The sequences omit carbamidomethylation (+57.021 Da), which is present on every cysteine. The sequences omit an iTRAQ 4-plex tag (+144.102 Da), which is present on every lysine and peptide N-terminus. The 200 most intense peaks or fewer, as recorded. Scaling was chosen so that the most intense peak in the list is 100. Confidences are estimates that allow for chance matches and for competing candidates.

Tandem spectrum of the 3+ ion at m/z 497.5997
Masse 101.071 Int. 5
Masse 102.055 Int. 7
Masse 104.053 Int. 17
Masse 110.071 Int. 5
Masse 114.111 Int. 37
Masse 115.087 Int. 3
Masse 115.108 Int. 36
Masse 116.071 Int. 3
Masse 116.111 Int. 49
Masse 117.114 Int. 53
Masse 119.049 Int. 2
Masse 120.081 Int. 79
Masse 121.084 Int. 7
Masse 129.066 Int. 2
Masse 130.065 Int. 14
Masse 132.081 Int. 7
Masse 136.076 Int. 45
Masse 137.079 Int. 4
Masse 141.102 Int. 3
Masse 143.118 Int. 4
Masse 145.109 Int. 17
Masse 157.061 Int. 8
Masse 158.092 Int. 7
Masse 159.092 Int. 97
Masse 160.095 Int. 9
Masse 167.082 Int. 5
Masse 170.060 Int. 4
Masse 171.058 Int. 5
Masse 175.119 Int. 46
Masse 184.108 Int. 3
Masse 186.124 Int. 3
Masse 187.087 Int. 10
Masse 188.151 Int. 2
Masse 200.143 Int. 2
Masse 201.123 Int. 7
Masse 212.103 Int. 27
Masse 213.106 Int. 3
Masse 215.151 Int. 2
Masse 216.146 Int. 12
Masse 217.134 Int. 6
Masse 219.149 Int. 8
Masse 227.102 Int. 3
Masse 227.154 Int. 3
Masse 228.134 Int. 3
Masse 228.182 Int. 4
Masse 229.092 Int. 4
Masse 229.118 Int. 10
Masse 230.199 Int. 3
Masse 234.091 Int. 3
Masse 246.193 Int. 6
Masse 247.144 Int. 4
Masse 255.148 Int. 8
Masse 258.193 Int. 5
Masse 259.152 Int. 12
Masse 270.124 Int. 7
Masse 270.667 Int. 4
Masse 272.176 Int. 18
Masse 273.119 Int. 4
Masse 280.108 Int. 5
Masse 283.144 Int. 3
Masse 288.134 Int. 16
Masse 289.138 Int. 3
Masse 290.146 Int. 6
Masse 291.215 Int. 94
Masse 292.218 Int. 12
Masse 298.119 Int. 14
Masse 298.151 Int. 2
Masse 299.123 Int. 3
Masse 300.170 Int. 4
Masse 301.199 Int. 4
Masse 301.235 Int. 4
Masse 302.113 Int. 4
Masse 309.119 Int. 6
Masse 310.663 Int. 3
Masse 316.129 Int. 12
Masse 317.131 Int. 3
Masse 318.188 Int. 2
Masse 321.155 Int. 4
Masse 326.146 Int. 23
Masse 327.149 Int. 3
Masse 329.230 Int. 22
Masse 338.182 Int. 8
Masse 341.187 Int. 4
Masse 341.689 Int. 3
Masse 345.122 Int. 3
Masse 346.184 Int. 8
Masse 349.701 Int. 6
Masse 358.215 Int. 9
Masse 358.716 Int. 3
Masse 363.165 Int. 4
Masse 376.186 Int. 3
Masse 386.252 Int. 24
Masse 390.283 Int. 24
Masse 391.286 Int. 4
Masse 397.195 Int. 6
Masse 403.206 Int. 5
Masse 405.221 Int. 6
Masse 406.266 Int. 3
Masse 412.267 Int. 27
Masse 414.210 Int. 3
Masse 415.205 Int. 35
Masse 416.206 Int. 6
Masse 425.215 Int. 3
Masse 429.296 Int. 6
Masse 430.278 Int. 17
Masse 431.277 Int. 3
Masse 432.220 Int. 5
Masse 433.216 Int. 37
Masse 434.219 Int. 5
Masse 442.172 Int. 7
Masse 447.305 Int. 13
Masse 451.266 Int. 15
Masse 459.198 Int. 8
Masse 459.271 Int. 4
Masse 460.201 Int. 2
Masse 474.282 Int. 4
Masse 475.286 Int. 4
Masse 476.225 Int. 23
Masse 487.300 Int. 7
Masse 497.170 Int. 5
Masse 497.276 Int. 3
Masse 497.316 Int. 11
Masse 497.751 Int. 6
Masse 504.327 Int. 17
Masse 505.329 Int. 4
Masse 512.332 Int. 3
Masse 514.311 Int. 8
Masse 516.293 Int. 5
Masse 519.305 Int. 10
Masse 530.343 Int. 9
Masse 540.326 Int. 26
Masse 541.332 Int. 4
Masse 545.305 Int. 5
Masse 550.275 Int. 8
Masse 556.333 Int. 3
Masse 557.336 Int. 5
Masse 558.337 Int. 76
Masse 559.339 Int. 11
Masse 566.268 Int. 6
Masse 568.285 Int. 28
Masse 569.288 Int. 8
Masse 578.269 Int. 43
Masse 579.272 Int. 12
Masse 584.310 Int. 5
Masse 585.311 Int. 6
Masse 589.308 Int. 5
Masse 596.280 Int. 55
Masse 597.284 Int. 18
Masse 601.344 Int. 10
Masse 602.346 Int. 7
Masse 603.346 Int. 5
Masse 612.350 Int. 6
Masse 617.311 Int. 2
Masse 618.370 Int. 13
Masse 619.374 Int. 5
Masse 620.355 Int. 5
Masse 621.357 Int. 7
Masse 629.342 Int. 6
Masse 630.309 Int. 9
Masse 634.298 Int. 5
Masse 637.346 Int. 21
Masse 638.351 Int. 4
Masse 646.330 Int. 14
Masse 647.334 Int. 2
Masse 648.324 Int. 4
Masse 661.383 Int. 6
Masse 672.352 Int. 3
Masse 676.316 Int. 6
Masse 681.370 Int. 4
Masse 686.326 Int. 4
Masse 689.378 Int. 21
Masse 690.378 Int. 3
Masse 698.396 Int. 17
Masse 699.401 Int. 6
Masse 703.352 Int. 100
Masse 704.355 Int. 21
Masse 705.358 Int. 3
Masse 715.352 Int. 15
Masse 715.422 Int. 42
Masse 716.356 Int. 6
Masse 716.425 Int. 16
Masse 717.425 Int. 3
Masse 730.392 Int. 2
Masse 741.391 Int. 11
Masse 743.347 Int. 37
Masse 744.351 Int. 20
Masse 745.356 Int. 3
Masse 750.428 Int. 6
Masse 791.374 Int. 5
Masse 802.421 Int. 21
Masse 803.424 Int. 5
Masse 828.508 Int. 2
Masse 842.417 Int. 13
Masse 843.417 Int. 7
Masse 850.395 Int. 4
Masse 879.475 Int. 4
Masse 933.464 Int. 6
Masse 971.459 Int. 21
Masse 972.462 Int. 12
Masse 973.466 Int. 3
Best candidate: AITQMVGGLWDR (confident)
Mods: only the fixed ones; Calculated mass: 1489.7833 Da; Bond coverage: 11 of 11; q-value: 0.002; From protein: Protein SPMIP7 (Spmip7, Q5NC83); Species: Mus musculus; Precursor neutral mass: 1489.777 Da
Peak assignments: 175.119 y1, 290.146 y2, 476.225 y3, 589.308 y4, 646.330 y5, 703.352 y6, 802.421 y7, 933.464 y8, 216.146 b1, 329.230 b2, 430.278 b3, 558.337 b4, 689.378 b5, 158.092 y1-NH3, 273.119 y2-NH3, 459.198 y3-NH3, 686.326 y6-NH3, 412.267 b3-H2O, 540.326 b4-H2O, 672.352 b5-NH3, 188.151 a1, 301.235 a2, 530.343 a4, 661.383 a5, 228.134 GGL internal, 414.210 GGLW internal, 101.071 imm Q, 104.053 imm M, 159.092 imm W, 145.109 intact tag, 114.111 reporter, 115.108 reporter, 116.111 reporter, 117.114 reporter, 160.095 imm W 13C, 431.277 b3 13C, 460.201 y3-NH3 13C, 541.332 b4-H2O 13C, 559.339 b4 13C, 647.334 y5 13C, 690.378 b5 13C, 704.355 y6 13C, 705.358 y6 13C2, 803.424 y7 13C

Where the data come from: Species: Mus musculus. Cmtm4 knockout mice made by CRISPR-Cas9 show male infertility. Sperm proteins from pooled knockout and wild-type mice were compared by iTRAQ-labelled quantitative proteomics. The sample: material: sperm; itraq mix: Cmtm4 knockout and wild type. Proteins were digested with trypsin. These spectra were measured on Q Exactive.